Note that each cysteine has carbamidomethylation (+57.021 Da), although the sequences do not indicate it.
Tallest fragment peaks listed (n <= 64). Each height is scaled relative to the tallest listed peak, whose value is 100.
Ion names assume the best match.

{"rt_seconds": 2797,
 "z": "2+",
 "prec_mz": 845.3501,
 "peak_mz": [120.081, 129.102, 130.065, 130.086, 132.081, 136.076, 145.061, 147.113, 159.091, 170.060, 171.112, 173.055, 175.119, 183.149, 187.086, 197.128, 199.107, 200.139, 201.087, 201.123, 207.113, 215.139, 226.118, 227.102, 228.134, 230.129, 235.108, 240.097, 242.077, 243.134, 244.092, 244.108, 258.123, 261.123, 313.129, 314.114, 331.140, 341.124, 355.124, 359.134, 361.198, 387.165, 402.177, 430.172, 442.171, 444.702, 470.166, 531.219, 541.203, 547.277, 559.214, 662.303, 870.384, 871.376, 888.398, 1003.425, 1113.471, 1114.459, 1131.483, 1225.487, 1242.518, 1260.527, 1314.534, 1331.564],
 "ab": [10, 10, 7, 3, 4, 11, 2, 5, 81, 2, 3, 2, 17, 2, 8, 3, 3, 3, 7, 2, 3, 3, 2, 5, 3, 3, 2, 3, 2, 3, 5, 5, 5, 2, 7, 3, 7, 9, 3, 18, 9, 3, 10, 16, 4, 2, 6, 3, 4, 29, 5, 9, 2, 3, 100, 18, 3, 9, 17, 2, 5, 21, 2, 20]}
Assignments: 175.119 [y1], 361.198 [y2], 547.277 [y3], 662.303 [y4], 888.398 [y6], 444.702 [y6²⁺], 1003.425 [y7], 1131.483 [y8], 1260.527 [y9], 1331.564 [y10], 173.055 [b2], 359.134 [b3], 430.172 [b4], 559.214 [b5], 870.384 [y6-H2O], 871.376 [y6-NH3], 1113.471 [y8-H2O], 1114.459 [y8-NH3], 1242.518 [y9-H2O], 1314.534 [y10-NH3], 341.124 [b3-H2O], 541.203 [b5-H2O], 145.061 [a2], 331.140 [a3], 402.177 [a4], 531.219 [a5], 199.107 [PE-CO internal], 201.087 [AE internal], 227.102 [PE internal], 230.129 [WA-CO internal], 244.092 [QD internal], 244.108 [GW internal], 258.123 [WA internal], 387.165 [WAE internal], 159.091 [W immonium]
Matches: {"N[Deamidated]GWAEQDPEDWWR": 0.99}
Molecular formula: C76H96N20O25
Monoisotopic mass: 1688.6855 Da
Share of listed intensity explained: 79%
Bond coverage: 10 of 12
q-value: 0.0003
Protein match: Xylulose kinase (xylB1, L7VMM9)
Residues: 40-52
Order not fixed by the main ion series: N1-G2, P8-E9

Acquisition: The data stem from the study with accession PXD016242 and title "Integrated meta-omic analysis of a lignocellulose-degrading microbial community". The sample: organism: SEM1b microbial consortium (Ruminiclostridium thermocellum, Coprothermobacter proteolyticus, Methanothermobacter thermautotrophicus and others); material: cells from culture; medium: spruce cellulose medium; time: 18 h. The peptides result from digestion with trypsin. Fragmentation by HCD; spectra measured on Q Exactive.